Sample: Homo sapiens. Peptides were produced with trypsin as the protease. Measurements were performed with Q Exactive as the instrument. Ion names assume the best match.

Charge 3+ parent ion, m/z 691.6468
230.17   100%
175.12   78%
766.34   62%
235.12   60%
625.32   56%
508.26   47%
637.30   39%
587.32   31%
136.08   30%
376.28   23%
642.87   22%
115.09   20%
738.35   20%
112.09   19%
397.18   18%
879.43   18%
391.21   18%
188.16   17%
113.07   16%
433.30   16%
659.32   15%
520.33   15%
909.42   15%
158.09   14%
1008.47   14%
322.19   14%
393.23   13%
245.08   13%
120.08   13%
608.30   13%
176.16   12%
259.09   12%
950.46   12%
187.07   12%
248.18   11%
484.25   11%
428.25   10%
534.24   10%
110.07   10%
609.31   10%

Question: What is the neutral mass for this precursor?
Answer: Mass (neutral) 2071.919 Da, computed as (m/z − 1.00728) × 3.

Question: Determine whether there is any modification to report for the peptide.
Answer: Yes, it carries a TMT 6/10/11-plex tag on the N-terminus and phosphorylation on S12.

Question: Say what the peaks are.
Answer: 175.12 -> y1, 322.19 -> y2, 393.23 -> b1, 508.26 -> b2, 637.30 -> b3, 766.34 -> b4, 879.43 -> b5, 1008.47 -> b6, 158.09 -> y1-NH3, 391.21 -> y3-H3PO4, 625.32 -> y5-H3PO4, 484.25 -> y8-H3PO4++, 609.31 -> a3, 738.35 -> a4, 187.07 -> int EG, 235.12 -> int PH, 245.08 -> int DE, 259.09 -> int EE, 110.07 -> Imm-H, 112.09 -> Imm-R-NH3, 120.08 -> Imm-F, 136.08 -> Imm-Y, 230.17 -> tag ion

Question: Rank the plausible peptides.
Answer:
1. (tmt)-YDEELEGERPHS(ph)FR [near certain]

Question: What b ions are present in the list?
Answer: b1, b2, b3, b4, b5 and b6.

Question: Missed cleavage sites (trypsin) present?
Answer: None.

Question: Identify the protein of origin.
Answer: U4/U6.U5 tri-snRNP-associated protein 1 (SART1, O43290), residues 337 to 350.